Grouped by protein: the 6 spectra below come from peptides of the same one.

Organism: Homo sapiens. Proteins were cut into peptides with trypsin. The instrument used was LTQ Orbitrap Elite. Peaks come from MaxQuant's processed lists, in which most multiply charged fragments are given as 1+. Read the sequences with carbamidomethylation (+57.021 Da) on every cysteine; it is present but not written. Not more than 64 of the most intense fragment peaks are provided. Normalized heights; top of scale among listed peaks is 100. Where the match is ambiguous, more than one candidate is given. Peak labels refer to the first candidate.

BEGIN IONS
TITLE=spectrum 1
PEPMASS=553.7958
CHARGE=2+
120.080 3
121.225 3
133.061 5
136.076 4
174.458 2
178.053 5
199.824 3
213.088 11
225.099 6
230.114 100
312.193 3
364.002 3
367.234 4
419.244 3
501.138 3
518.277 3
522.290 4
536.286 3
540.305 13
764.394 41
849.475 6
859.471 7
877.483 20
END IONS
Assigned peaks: 133.061 (y1 +N), 230.114 (y2 +P), 225.099 (b2 +SH), 536.286 (b5 +PTI), 764.394 (b7 +LD), 877.483 (b8 +I), 213.088 (y2-NH3), 518.277 (b5-H2O), 859.471 (b8-H2O), 312.193 (internal PTI), 540.305 (internal PTILD)
Candidate: SHPTILDIPN
Probability: 99%

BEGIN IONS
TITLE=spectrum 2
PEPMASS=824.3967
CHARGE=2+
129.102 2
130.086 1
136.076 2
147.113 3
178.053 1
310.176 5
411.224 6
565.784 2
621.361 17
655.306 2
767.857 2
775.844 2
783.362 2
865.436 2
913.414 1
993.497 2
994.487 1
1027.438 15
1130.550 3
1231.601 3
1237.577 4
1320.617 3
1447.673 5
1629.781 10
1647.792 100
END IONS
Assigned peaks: 147.113 (y1 +K), 310.176 (y2 +Y), 411.224 (y3 +T), 621.361 (y5 +PI), 865.436 (y7 +ED), 993.497 (y8 +Q), 1130.550 (y9 +H), 565.784 (y9(2+)), 1231.601 (y10 +T), 1447.673 (y12 +SE), 767.857 (y13(2+) +S), 655.306 (b6), 783.362 (b7 +Q), 1027.438 (b9 +ED), 1237.577 (b11 +PI), 129.102 (y1-H2O), 130.086 (y1-NH3), 1320.617 (b12-H2O), 1647.792 (parent), 136.076 (immonium Y)
Candidate: LSSETHQEDPITYK
Probability: 99%

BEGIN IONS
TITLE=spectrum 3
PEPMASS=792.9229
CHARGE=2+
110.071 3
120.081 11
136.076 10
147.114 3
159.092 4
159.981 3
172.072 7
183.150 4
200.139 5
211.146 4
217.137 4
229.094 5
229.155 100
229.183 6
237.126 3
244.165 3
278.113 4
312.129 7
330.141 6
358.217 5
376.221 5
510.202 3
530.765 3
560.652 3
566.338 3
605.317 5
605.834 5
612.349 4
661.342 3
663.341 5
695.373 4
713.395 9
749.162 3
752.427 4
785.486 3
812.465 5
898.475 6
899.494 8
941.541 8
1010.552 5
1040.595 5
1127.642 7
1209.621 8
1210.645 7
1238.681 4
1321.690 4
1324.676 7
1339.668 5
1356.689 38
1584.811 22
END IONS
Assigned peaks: 229.155 (y2 +PL), 376.221 (y3 +F), 941.541 (y8), 1040.595 (y9 +V), 1127.642 (y10 +S), 172.072 (b2 +NG), 229.094 (b3 +G), 330.141 (b4 +T), 1209.621 (b12), 605.317 (b12(2+)), 1356.689 (b13 +F), 211.146 (y2-H2O), 1238.681 (y11-NH3), 312.129 (b4-H2O), 1339.668 (b13-NH3), 110.071 (immonium H), 120.081 (immonium F)
Candidate: NGGTQSVTLTHLFPL
Probability: 99%

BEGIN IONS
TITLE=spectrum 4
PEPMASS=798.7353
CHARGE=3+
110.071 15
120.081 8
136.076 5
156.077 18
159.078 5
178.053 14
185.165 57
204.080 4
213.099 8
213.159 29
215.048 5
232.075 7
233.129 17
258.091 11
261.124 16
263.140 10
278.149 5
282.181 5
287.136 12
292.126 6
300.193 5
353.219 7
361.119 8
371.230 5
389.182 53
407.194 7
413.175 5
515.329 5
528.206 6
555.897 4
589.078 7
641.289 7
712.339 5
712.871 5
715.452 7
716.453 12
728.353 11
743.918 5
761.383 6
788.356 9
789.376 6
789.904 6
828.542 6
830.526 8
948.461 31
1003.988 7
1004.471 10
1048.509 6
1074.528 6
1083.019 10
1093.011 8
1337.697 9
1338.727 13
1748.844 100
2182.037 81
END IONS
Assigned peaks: 156.077 (y1 +H), 213.099 (y2 +G), 413.175 (y4 +EA), 528.206 (y5 +D), 641.289 (y6 +I), 788.356 (y7 +F), 712.339 (y12(2+)), 1748.844 (y15 +PID), 948.461 (y16(2+) +F), 2182.037 (y19 +SAQ), 213.159 (b2 +LV), 300.193 (b3 +S), 371.230 (b4 +A), 1003.988 (y17-NH3(2+)), 282.181 (b3-H2O), 353.219 (b4-H2O), 185.165 (a2), 159.078 (internal SA), 287.136 (internal SAQ), 110.071 (immonium H), 120.081 (immonium F)
Candidate: LVSAQFPIDHFTHIFIDEAGH
Probability: 99%

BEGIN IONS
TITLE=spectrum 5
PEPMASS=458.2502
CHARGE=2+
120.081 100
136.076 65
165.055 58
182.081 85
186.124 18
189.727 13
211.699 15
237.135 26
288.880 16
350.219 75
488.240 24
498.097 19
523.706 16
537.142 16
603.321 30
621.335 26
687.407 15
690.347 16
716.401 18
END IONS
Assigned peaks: 182.081 (y1 +Y), 237.135 (b2 +VH), 350.219 (b3 +L), 621.335 (b6 +PSS), 603.321 (b6-H2O), 716.401 (b7-H2O), 136.076 (immonium Y)
Candidate: VHLPSSIY
Probability: 98%

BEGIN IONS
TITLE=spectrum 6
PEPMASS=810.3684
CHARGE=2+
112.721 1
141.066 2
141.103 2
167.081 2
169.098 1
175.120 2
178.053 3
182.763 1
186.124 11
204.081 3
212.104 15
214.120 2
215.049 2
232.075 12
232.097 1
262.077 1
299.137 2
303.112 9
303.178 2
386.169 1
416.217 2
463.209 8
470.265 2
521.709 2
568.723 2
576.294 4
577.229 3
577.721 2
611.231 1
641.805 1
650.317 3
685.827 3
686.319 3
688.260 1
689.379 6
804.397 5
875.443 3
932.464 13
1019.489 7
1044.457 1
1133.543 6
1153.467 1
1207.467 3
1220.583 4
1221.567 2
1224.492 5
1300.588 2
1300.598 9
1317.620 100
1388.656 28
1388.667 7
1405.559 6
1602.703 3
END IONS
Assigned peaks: 175.120 (y1 +R), 303.178 (y2 +Q), 463.209 (y3 +C), 576.294 (y4 +L), 689.379 (y5 +L), 804.397 (y6 +D), 875.443 (y7 +A), 932.464 (y8 +G), 1019.489 (y9 +S), 1133.543 (y10 +N), 1220.583 (y11 +S), 1317.620 (y12 +P), 1388.656 (y13 +A), 232.075 (b2 +AC), 303.112 (b3 +A), 688.260 (b7), 1044.457 (b11), 1300.598 (y12-NH3), 650.317 (y12-H2O(2+)), 685.827 (y13-H2O(2+)), 686.319 (y13-NH3(2+)), 204.081 (a2), 141.103 (internal AP-CO), 169.098 (internal AP), 299.137 (internal PSN), 386.169 (internal PSNS)
Candidate: ACAPSNSGADLLCQR
Probability: 99%

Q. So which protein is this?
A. Helicase MOV-10 (MOV10, Q9HCE1).

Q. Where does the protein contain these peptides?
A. NGGTQSVTLTHLFPL (157-171), LSSETHQEDPITYK (401-414), ACAPSNSGADLLCQR (552-566), VHLPSSIY (569-576), LVSAQFPIDHFTHIFIDEAGH (629-649), SHPTILDIPN (734-743).

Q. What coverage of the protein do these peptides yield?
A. The coverage comes to 83 of 1003 residues, or 8%.